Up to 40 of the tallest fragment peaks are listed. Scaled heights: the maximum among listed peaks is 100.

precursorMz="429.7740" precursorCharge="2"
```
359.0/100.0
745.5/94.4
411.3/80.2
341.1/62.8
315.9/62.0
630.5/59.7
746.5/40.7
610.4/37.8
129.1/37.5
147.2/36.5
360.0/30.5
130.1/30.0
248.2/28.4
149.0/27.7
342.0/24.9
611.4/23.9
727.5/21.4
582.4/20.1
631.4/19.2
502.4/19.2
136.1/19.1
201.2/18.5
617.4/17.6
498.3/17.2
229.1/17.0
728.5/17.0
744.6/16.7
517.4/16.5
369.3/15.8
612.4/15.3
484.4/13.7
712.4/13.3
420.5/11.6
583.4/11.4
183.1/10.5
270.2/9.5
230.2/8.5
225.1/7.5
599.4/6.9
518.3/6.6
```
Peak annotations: 147.2 (y1 +K), 248.2 (y2 +T), 517.4 (y4 +RL), 630.5 (y5 +L), 315.9 (y5^2+), 229.1 (b2 +EV), 498.3 (b4 +LR), 712.4 (b6 +LT), 129.1 (y1-H2O), 201.2 (a2), 518.3 (y4 isotope), 631.4 (y5 isotope)
Interpretation: EVLRLTK
Confidence: very high
Not ruled out: none in contention
Modified residues: none
Chemical formula: C38H71N11O11
Calculated monoisotopic mass: 857.5335 Da
Precursor mass error: -0.0 ppm
Bonds covered: 5 of 6
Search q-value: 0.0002
Protein match: Pre-mRNA-processing-splicing factor 8 (PRPF8, Q6P2Q9)
Protein positions: 549-555
Neutral mass: 857.533 Da
Residues the ladder does not order: E1-V2

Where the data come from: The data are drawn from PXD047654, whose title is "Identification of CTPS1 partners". Species: Homo sapiens. The sample: strain: HEK293T; material: cells; extract: GFP-Trap immunoprecipitate, on-bead tryptic digest. The digesting enzyme was trypsin. The peptide ions were fragmented by HCD; the mass spectrometer was Orbitrap Fusion. Fragment tolerance: 0.5 m/z.